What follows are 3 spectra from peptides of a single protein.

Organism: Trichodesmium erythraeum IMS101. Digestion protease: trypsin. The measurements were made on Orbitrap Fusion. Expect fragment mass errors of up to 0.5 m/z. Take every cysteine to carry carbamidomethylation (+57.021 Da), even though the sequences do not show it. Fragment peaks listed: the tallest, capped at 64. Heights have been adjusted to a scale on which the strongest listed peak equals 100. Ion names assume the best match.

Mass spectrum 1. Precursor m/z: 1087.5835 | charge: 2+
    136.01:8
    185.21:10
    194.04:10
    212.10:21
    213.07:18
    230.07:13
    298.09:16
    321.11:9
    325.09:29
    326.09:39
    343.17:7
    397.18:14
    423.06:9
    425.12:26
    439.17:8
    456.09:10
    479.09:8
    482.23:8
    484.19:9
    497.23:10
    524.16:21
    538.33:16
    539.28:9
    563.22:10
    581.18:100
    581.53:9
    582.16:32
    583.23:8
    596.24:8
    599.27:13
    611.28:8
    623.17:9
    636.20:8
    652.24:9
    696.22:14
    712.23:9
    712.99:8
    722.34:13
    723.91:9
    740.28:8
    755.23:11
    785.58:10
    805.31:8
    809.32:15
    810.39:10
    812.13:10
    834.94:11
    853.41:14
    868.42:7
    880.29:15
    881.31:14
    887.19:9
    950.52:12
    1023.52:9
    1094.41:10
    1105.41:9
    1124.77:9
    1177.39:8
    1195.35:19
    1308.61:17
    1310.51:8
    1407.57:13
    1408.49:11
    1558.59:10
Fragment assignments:
321.11 y3 +SSK
484.19 y4 +Y
581.18 y5 +P
696.22 y6 +D
809.32 y7 +L
880.29 y8 +A
1094.41 y10 +DV
1308.61 y12 +IT
1407.57 y13 +V
868.42 y16++ +DIV
1023.52 y19++ +TIP
230.07 b2 +QT
343.17 b3 +I
563.22 y5-H2O
212.10 b2-H2O
325.09 b3-H2O
326.09 b3-NH3
423.06 b4-NH3
136.01 imm. Y
1408.49 y13 isotope
Possible peptides:
1. QTIPDIVVITDVALDPYSSK (prob. 99%)

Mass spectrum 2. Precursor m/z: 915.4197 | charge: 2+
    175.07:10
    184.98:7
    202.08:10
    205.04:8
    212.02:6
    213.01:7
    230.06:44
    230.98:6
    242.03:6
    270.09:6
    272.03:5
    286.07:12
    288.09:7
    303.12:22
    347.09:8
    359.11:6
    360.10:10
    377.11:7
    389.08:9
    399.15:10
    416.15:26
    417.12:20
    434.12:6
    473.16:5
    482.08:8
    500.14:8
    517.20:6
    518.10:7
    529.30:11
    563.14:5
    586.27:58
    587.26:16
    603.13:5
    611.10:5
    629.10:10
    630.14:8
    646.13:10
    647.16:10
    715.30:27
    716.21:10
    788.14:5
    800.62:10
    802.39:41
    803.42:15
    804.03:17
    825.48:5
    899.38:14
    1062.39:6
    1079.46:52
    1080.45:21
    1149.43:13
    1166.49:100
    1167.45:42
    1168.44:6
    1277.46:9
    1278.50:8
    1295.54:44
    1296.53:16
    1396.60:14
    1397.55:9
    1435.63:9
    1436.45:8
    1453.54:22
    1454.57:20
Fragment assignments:
175.07 y1 +R
303.12 y2 +Q
416.15 y3 +I
529.30 y4 +L
586.27 y5 +G
715.30 y6 +E
802.39 y7 +S
1079.46 y9 +YN
1166.49 y10 +S
1295.54 y11 +E
1396.60 y12 +T
1453.54 y13 +G
230.06 b2 +DN
377.11 b3 +F
434.12 b4 +G
286.07 y2-NH3
399.15 y3-NH3
899.38 y8-NH3
1062.39 y9-NH3
1149.43 y10-NH3
1277.46 y11-H2O
1435.63 y13-H2O
212.02 b2-H2O
213.01 b2-NH3
359.11 b3-H2O
360.10 b3-NH3
517.20 b5-H2O
518.10 b5-NH3
646.13 b6-H2O
202.08 a2
587.26 y5 isotope
716.21 y6 isotope
803.42 y7 isotope
1080.45 y9 isotope
1167.45 y10 isotope
1296.53 y11 isotope
1397.55 y12 isotope
1436.45 y13-H2O isotope
1454.57 y13 isotope
Possible peptides:
1. DNFGTESYNSEGLIQR (prob. 99%)

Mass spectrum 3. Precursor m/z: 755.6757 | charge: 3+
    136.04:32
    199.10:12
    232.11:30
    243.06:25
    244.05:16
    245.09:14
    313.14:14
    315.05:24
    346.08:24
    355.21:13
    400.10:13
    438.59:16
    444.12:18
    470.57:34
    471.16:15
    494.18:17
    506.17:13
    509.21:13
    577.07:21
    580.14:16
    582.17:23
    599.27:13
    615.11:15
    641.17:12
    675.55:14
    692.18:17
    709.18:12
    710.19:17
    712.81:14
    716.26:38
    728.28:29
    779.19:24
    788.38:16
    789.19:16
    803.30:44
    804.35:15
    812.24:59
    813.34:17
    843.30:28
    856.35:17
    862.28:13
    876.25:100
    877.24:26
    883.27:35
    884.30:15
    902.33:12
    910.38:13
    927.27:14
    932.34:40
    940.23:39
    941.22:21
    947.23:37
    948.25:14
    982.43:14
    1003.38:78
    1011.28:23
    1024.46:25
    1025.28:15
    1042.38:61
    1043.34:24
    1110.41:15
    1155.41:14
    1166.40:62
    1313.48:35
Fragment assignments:
232.11 y2 +GR
494.18 y4 +M(ox)D
641.17 y5 +M(ox)
843.30 y7 +SD
940.23 y8 +P
470.57 y8++
1011.28 y9 +A
506.17 y9++
1110.41 y10 +V
313.14 b3 +QAL
400.10 b4 +S
599.27 b6 +QA
728.28 b7 +E
856.35 b9 +AG
927.27 b10 +A
1042.38 b11 +D
1155.41 b12 +I
582.17 b6-NH3
710.19 b7-H2O
910.38 b10-NH3
1024.46 y20-H2O++ or b11-H2O
941.22 y8 isotope
1043.34 b11 isotope
Possible peptides:
1. QALSQAEAGADIVAPSDM(ox)M(ox)DGR (prob. 99%)

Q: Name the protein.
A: Delta-aminolevulinic acid dehydratase (Tery_4608, Q10VZ2).

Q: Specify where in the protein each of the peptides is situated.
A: DNFGTESYNSEGLIQR (95-110), QTIPDIVVITDVALDPYSSK (117-136), QALSQAEAGADIVAPSDMMDGR (160-181).

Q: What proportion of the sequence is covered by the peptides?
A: They cover 58 of 333 residues (17%).